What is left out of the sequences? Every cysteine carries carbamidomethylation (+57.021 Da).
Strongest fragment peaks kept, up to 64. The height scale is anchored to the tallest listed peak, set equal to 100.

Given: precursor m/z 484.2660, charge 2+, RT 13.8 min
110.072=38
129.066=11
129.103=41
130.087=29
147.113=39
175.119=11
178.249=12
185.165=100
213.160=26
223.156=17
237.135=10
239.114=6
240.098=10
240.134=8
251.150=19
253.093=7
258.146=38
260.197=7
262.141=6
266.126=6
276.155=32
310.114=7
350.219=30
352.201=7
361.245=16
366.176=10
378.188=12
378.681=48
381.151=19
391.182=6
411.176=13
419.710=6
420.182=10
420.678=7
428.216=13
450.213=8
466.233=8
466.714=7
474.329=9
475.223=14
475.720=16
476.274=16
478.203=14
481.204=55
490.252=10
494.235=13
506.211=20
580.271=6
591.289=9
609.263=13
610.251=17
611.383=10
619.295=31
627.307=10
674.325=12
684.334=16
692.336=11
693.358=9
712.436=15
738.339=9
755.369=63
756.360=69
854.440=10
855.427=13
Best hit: LVAGHDLDK 99%
PTMs: none; Chemical formula: C42H70N12O14; Monoisotopic mass: 966.5134 Da; Share of listed intensity explained: 42%; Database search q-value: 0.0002; Protein's organism: Moorella thermoacetica; Neutral mass: 966.517 Da
Fragment assignments: 110.072 [immonium H]; 129.103 [y(1)-H2O]; 130.087 [y(1)-NH3]; 147.113 [y(1)]; 185.165 [a(2)]; 213.160 [b(2)]; 262.141 [y(2)]; 266.126 [int. AGH]; 310.114 [int. GHD]; 366.176 [int. HDL]; 378.188 [y(7)++]; 381.151 [int. AGHD]; 481.204 [int. HDLD]; 490.252 [y(4)]; 627.307 [y(5)]; 684.334 [y(6)]; 738.339 [y(7)-NH3]; 755.369 [y(7)]; 854.440 [y(8)]
Apparently also in the isolation window: IVHIDDEK (2+, m/z 484.75): 276.155 [y(2)]; 350.219 [b(3)]; 391.182 [y(3)]; 506.211 [y(4)]; 619.295 [y(5)]; 693.358 [b(6)]; 855.427 [y(7)]

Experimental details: The sample was prepared from Moorella thermoacetica ATCC 39073. Conditions of this sample: strain: ATCC 39073. Protein cleavage by trypsin. These are HCD spectra acquired on Orbitrap Fusion Lumos.